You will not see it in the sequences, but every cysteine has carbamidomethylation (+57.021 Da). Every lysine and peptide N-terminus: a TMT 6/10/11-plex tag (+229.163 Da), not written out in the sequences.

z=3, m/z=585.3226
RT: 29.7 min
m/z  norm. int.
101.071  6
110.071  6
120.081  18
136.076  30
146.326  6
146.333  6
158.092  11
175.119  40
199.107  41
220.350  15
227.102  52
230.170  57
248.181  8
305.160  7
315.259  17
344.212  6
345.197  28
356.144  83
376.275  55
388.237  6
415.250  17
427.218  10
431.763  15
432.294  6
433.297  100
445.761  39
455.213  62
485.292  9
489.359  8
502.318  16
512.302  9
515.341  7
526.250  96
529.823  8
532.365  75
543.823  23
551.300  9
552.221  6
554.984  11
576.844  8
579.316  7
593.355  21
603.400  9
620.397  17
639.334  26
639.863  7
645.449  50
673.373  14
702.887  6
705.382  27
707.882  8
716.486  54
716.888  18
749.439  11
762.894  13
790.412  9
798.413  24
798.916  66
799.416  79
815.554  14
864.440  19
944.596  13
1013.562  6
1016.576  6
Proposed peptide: DMGKPVVCSFR, confident
Modified residues: only the fixed ones
Elemental formula: C71[13C]8H130N18[15N]2O20S2
Theoretical neutral mass: 1752.9421 Da
Explained intensity: 22%
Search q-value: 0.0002
Protein's organism: Oceanidesulfovibrio marinus
Precursor neutral mass: 1752.946 Da
Peaks accounted for: 120.081 = F immonium; 158.092 = y1-NH3; 175.119 = y1; 230.170 = whole tag; 305.160 = y2-NH3; 345.197 = b1; 445.761 = b4²⁺; 543.823 = b6²⁺; 552.221 = y4-NH3; 579.316 = p-H2O³⁺; 593.355 = b7²⁺; 639.863 = y9²⁺; 673.373 = b8²⁺; 705.382 = y10²⁺; 707.882 = b9-H2O²⁺; 716.888 = b9²⁺; 864.440 = y7

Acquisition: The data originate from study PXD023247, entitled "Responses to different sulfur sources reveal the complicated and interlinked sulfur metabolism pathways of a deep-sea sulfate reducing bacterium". Species sampled: Oceanidesulfovibrio marinus. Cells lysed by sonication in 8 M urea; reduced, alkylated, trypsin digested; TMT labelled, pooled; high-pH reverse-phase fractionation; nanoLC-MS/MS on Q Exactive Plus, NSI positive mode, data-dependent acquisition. Recorded for this sample: run type: fraction series; strain: CS1; material: cells. For digestion, trypsin was used. Spectra from Q Exactive Plus, fragmentation method HCD.